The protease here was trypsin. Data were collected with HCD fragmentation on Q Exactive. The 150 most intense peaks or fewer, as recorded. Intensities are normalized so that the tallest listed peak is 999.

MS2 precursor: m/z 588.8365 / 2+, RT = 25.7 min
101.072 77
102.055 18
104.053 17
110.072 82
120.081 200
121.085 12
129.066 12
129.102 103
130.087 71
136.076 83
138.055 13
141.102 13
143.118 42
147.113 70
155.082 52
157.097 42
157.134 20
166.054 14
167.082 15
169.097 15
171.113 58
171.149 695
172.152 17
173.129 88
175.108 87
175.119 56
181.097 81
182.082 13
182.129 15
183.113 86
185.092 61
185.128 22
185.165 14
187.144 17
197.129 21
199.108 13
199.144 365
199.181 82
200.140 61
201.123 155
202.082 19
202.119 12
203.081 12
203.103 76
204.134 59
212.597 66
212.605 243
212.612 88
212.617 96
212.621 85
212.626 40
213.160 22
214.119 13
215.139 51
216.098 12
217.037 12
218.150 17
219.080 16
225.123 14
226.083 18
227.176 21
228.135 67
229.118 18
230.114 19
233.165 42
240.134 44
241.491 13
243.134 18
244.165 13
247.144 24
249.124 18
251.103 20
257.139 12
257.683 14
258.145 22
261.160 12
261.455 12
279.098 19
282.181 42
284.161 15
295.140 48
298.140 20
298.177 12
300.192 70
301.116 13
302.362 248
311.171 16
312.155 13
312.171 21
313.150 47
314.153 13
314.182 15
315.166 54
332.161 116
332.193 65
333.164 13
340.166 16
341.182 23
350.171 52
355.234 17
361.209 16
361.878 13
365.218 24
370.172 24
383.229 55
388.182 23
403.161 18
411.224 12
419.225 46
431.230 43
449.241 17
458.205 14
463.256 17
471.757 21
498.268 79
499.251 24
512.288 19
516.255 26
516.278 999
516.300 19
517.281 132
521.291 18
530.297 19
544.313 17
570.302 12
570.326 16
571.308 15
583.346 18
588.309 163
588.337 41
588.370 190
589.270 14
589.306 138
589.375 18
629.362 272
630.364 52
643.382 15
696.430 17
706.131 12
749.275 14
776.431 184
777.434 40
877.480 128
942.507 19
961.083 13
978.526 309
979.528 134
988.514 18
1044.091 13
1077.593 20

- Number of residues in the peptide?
  It contains 11 residues.

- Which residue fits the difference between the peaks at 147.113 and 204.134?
  They sit 57.021 apart, and that matches glycine (G) (residue mass 57.021).

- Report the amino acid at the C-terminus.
  Lysine (K)

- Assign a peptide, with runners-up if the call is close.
  #1 VVTTFIPSQGK | 99%

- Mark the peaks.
  immonium Q: 101.07
immonium F: 120.08
immonium F 13C: 121.09
y1-H2O: 129.10
y1-NH3: 130.09
y1: 147.11
int. PS-CO: 157.10
int. PS-H2O: 167.08
a2: 171.15
a2 13C: 172.15
int. VT-CO: 173.13
int. TT-CO: 175.11
int. VT-H2O: 183.11
int. PS: 185.09
b2: 199.14
int. VT: 201.12
int. TT: 203.10
y2: 204.13
int. SQ: 216.10
int. FI-CO: 233.17
int. TF: 249.12
int. FI: 261.16
b3-H2O: 282.18
int. PSQ-H2O: 295.14
int. IPS: 298.18
b3: 300.19
int. PSQ: 313.15
int. PSQ 13C: 314.15
y3-H2O: 314.18
y3-NH3: 315.17
int. TTF-H2O: 332.16
y3: 332.19
int. TTF-H2O 13C: 333.16
int. TTF: 350.17
int. PSQG: 370.17
b4-H2O: 383.23
y4: 419.23
int. VTTF: 449.24
int. TTFI: 463.26
y5-H2O: 498.27
y5-NH3: 499.25
y5: 516.28
y5 13C: 517.28
b5-H2O: 530.30
y6: 629.36
y6 13C: 630.36
b6-H2O: 643.38
y7: 776.43
y7 13C: 777.43
y8: 877.48
y9: 978.53
y9 13C: 979.53
y10: 1077.59

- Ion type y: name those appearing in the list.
  y1, y2, y3, y4, y5, y6, y7, y8, y9 and y10.

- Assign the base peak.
  At m/z 516.278: y5, corresponding to the last 5 residues (PSQGK), charge 1+.

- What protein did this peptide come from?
  Novel lipoprotein homolog (nlpD, Q9S4T2), residues 137 to 147; it is shared, with other genes numbering 4.